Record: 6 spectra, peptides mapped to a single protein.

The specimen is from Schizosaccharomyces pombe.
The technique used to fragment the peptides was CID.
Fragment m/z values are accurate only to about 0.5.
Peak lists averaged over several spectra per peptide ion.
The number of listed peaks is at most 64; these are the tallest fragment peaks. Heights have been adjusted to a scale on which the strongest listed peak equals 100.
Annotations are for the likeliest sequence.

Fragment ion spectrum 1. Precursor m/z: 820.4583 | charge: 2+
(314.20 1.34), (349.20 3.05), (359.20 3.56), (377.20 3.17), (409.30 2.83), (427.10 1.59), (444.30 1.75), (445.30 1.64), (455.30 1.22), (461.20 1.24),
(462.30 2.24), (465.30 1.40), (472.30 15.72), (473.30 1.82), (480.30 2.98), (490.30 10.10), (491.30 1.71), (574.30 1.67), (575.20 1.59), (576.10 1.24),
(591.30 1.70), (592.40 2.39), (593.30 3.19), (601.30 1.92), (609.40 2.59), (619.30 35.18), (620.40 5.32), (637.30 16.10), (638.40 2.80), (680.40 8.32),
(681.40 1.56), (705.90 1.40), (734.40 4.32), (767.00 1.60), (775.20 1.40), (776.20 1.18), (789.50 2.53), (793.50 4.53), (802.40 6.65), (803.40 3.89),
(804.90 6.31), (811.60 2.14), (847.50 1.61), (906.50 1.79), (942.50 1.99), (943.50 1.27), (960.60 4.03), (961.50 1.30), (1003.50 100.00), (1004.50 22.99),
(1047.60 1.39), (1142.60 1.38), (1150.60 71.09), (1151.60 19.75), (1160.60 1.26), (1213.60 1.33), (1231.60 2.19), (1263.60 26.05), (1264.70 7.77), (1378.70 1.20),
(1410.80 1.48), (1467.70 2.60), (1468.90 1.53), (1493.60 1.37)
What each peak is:
409.30,y3 +FDK
480.30,y4 +A
593.30,y5 +L
680.40,y6 +S
793.50,y7 +L
1003.50,y9 +PI
1150.60,y10 +F
1263.60,y11 +L
1467.70,y13 +GF
377.20,b4
490.30,b5 +L
637.30,b6 +F
734.40,b7 +P
847.50,b8 +I
960.60,b9 +L
1047.60,b10 +S
1231.60,b12 +LA
359.20,b4-H2O
472.30,b5-H2O
619.30,b6-H2O
349.20,a4
609.40,a6
811.60,prec-H2O²⁺
473.30,b5-H2O iso1
491.30,b5 iso1
620.40,b6-H2O iso1
638.40,b6 iso1
681.40,y6 iso1
961.50,b9 iso1
1004.50,y9 iso1
1151.60,y10 iso1
1264.70,y11 iso1
Putative IDs:
- TAGFLFPILSLAFDK, probability 0.99

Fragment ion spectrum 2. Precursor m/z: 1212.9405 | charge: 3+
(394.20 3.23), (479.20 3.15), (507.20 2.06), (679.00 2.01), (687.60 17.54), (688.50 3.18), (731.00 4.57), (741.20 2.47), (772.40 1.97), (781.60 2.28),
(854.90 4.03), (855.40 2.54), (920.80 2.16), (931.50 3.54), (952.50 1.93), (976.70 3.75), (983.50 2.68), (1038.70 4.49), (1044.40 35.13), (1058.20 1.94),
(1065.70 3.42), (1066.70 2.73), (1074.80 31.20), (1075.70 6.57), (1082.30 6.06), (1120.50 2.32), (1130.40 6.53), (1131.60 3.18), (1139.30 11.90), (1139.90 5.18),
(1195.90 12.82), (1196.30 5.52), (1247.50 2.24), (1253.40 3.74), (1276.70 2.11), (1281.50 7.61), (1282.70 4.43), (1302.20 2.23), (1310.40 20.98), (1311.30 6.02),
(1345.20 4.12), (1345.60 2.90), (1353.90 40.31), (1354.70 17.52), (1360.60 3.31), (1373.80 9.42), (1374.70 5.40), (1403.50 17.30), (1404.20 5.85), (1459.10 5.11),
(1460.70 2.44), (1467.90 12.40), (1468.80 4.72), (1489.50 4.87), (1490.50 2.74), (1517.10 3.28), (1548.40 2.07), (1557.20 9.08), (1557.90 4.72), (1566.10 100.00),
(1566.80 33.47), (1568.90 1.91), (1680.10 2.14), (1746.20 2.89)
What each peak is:
952.50,y8
1276.70,y11 +PLN
1373.80,y12 +P
687.60,y12²⁺
1460.70,y13 +S
731.00,y13²⁺
781.60,y14²⁺ +T
976.70,y17²⁺ +NEF
1074.80,y19²⁺ +PV
1139.30,y20²⁺ +E
1195.90,y21²⁺ +I
1253.40,y22²⁺ +D
1310.40,y24²⁺ +GG
1353.90,y25²⁺ +S
1403.50,y26²⁺ +V
1467.90,y27²⁺ +E
1566.10,y29²⁺ +PV
1044.40,y29³⁺
1680.10,y31²⁺ +DI
394.20,b3 +YDD
507.20,b4 +I
931.50,b8
1247.50,b12
1360.60,b13 +I
1489.50,b14 +E
1557.20,y29-H2O²⁺ or y29-NH3²⁺
1374.70,y12 iso1
1490.50,b14 iso1
Putative IDs:
- YDDIPVEVSGGDIEPVNEFTSPPLNSHLLQNIK, probability 0.99

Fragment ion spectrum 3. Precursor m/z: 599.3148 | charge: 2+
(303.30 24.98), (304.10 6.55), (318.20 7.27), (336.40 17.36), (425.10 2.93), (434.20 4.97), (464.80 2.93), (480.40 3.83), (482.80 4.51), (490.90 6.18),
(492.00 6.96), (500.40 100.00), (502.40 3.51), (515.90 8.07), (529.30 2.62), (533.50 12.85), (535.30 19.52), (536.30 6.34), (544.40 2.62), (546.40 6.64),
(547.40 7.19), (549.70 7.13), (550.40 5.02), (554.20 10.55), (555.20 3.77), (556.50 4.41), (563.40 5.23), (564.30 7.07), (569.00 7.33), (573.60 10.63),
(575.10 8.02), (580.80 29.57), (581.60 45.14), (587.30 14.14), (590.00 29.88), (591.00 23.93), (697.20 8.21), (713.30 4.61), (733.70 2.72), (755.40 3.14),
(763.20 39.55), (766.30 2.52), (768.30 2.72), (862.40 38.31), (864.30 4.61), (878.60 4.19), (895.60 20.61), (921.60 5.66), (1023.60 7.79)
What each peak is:
303.30,y2 +KR
763.20,y6
862.40,y7 +V
500.40,y8²⁺ +H
336.40,b3 +VVH
564.30,b5 +VE
766.30,b7 +DS
895.60,b8 +E
1023.60,b9 +K
502.40,y4-NH3
318.20,b3-H2O
546.40,b5-H2O
Putative IDs:
- VVHVEDSEKR, probability 0.99

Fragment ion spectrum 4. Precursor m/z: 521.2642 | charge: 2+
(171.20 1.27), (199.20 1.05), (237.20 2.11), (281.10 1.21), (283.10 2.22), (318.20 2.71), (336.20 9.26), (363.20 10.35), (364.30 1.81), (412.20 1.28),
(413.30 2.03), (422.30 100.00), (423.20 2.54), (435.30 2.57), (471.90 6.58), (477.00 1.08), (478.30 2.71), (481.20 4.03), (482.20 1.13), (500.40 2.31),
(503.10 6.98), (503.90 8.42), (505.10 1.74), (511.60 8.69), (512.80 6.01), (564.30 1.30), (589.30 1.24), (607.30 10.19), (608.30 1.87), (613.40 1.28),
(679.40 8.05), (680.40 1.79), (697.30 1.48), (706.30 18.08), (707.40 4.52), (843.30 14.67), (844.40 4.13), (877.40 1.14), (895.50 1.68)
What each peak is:
363.20,y3 +SEK
478.30,y4 +D
607.30,y5 +E
706.30,y6 +V
843.30,y7 +H
422.30,y7²⁺
471.90,y8²⁺ +V
199.20,b2 +VV
336.20,b3 +H
435.30,b4 +V
564.30,b5 +E
679.40,b6 +D
413.30,y7-H2O²⁺
318.20,b3-H2O
171.20,a2
364.30,y3 iso1
608.30,y5 iso1
680.40,b6 iso1
707.40,y6 iso1
844.40,y7 iso1
Putative IDs:
- VVHVEDSEK, probability 0.99

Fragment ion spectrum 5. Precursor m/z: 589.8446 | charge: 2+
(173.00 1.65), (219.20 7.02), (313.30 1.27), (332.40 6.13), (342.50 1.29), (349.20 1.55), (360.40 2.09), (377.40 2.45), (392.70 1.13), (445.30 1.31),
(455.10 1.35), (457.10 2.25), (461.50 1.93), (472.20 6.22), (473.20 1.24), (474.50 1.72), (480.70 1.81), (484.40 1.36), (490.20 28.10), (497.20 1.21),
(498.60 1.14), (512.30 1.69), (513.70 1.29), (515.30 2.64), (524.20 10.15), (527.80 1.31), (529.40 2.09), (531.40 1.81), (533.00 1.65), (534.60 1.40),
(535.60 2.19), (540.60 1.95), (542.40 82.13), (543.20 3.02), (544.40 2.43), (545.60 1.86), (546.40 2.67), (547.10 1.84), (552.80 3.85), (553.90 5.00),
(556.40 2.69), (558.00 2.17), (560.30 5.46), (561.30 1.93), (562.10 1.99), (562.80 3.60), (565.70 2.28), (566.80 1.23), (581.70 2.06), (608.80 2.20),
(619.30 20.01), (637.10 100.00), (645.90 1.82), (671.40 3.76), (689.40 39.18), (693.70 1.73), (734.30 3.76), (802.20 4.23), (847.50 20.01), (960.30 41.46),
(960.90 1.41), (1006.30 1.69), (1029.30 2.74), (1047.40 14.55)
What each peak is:
219.20,y2 +SL
332.40,y3 +L
542.40,y5 +PI
689.40,y6 +F
490.20,b5
637.10,b6 +F
734.30,b7 +P
847.50,b8 +I
960.30,b9 +L
1047.40,b10 +S
524.20,y5-H2O
671.40,y6-H2O
472.20,b5-H2O
619.30,b6-H2O
473.20,b5-H2O iso1
Putative IDs:
- TAGFLFPILSL, probability 0.99

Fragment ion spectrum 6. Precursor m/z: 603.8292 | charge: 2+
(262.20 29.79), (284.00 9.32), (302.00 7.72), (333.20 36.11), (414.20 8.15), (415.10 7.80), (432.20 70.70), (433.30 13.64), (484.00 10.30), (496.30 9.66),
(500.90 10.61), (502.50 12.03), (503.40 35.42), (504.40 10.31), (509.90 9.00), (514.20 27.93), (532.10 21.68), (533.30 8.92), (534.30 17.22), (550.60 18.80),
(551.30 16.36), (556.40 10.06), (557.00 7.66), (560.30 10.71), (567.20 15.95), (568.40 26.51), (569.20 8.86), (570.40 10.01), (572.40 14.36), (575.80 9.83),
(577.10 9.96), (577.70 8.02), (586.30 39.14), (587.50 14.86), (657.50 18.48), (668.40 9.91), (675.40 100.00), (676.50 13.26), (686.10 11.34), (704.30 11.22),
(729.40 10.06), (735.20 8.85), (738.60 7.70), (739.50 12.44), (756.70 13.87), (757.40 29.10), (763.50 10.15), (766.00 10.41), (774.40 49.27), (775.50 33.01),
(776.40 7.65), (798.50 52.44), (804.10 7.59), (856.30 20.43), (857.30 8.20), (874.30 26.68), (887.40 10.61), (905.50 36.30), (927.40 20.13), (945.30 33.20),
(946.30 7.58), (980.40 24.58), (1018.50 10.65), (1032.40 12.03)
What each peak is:
262.20,y2 +SR
333.20,y3 +A
432.20,y4 +V
503.40,y5 +A
675.40,y7 +AT
774.40,y8 +V
905.50,y9 +M
1018.50,y10 +I
509.90,y10²⁺
302.00,b3 +TSI
532.10,b5 +MV
704.30,b7 +AT
874.30,b9 +AV
945.30,b10 +A
1032.40,b11 +S
514.20,b5-H2O
757.40,b8-H2O or y8-NH3
504.40,y5 iso1
676.50,y7 iso1
946.30,b10 iso1
Putative IDs:
- TSIMVATAVASR, probability 0.99

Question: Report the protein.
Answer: ATP-dependent RNA helicase ded1 (ded1, O13370).

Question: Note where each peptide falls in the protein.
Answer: YDDIPVEVSGGDIEPVNEFTSPPLNSHLLQNIK (153-185), TAGFLFPILSL (220-230), TAGFLFPILSLAFDK (220-234), VVHVEDSEK (408-416), VVHVEDSEKR (408-417), TSIMVATAVASR (481-492).

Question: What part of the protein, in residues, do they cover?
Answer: Coverage = 70/636 residues = 11%.